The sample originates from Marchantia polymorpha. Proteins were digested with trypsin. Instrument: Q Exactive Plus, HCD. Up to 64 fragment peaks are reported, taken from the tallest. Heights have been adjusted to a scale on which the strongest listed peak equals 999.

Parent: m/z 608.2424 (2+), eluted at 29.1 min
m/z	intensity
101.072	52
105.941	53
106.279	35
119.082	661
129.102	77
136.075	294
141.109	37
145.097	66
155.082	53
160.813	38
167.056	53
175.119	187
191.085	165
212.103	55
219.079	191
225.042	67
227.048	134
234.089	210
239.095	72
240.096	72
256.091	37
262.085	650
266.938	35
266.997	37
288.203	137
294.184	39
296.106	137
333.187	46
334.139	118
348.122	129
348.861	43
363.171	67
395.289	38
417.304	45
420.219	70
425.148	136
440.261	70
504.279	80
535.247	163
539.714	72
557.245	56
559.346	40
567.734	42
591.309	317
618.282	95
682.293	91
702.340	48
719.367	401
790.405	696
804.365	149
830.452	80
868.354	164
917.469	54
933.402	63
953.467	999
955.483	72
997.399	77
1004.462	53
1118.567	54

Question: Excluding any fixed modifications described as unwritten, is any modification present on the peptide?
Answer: Yes. The peptide carries the following: oxidation on M1 and oxidation on M5.

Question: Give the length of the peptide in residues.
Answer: Number of residues: 10.

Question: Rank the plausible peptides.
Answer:
1) M(+15.99)AEWM(+15.99)DSTGR | 99%

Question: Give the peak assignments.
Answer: 155.082 b2-CH4SO, 175.119 y1, 191.085 a2, 219.079 b2, 333.187 y3, 348.122 b3, 420.219 y4, 535.247 y5, 618.282 y6-CH4SO, 804.365 y7-CH4SO, 868.354 y7, 933.402 y8-CH4SO, 997.399 y8

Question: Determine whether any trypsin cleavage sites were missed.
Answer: None were missed.

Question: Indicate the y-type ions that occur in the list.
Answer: y1, y3, y4, y5, y7 and y8.